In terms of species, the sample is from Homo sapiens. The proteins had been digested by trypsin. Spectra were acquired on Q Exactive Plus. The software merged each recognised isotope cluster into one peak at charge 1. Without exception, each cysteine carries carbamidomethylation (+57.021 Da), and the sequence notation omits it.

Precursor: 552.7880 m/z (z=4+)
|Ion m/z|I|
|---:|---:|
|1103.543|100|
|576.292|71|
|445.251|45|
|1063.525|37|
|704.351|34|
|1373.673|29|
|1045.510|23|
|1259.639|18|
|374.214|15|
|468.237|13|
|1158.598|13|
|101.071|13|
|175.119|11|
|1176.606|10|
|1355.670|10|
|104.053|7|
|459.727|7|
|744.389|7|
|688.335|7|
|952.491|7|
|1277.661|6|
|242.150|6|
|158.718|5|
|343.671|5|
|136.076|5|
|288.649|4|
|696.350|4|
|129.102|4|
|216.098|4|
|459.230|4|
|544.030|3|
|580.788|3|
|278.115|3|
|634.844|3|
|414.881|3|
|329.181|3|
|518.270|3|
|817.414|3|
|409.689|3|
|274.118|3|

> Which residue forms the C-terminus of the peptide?
R = arginine.

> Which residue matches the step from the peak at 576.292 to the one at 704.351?
gap=128.059; residue=glutamine (Q); residue mass=128.059

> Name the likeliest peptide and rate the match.
QTIAHQQQQLTNLQMAAQR
Confidence: 99%

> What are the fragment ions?
101.071 (a1) | 104.053 (imm M) | 175.119 (y1) | 216.098 (TN internal) | 242.150 (QL internal) | 288.649 (y5++) | 329.181 (LTN internal) | 374.214 (y3) | 445.251 (y4) | 459.230 (b8-H2O++) | 459.727 (b8-NH3++) | 468.237 (b8++) | 576.292 (y5) | 696.350 (b12++) | 704.351 (y6) | 744.389 (b13-NH3++) | 1045.510 (b9-H2O) | 1063.525 (b9) | 1158.598 (b10-H2O) | 1176.606 (b10) | 1259.639 (b11-H2O) | 1277.661 (b11)

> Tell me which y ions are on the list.
y1, y3, y4, y5 and y6.

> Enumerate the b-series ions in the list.
b8, b9, b10, b11 and b12.

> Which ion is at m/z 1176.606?
The peak at m/z 1176.606 belongs to b10, i.e. the first 10 residues (QTIAHQQQQL), charge 1+.